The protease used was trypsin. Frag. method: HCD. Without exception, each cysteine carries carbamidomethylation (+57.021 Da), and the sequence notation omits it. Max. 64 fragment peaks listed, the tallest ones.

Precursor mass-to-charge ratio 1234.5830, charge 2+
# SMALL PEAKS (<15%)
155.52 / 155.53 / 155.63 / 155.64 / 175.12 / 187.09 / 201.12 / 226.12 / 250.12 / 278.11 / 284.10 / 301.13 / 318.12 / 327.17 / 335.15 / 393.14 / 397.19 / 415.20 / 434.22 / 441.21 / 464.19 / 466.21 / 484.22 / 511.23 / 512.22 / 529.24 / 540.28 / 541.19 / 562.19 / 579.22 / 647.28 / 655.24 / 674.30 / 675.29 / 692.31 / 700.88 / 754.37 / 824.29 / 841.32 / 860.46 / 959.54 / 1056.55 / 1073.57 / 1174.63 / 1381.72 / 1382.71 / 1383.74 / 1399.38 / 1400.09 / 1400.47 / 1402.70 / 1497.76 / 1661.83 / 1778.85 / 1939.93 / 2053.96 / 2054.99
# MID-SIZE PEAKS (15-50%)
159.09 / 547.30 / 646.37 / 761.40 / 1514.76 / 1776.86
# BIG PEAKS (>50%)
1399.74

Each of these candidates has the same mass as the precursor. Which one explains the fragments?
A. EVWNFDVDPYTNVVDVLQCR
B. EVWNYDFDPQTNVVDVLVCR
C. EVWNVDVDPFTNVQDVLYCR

Option B. How many b and y ions does each candidate match? 6 for A, 19 for B and 6 for C.

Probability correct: 99%
Peak annotations:
175.12  y1
335.15  y2
434.22  y3
547.30  y4
646.37  y5
761.40  y6
860.46  y7
959.54  y8
1073.57  y9
1174.63  y10
1399.74  y12
1514.76  y13
1661.83  y14
1776.86  y15
1939.93  y16
2053.96  y17
415.20  b3
529.24  b4
692.31  b5
318.12  y2-NH3
1056.55  y9-NH3
1381.72  y12-H2O
1382.71  y12-NH3
1497.76  y13-NH3
397.19  b3-H2O
511.23  b4-H2O
512.22  b4-NH3
674.30  b5-H2O
201.12  a2
226.12  int(PQ)
250.12  int(NY-CO)
278.11  int(NY)
301.13  int(WN)
327.17  int(PQT)
393.14  int(NYD)
441.21  int(PQTN)
464.19  int(WNY)
540.28  int(PQTNV)
541.19  int(YDFD)
579.22  int(WNYD)
159.09  imm. W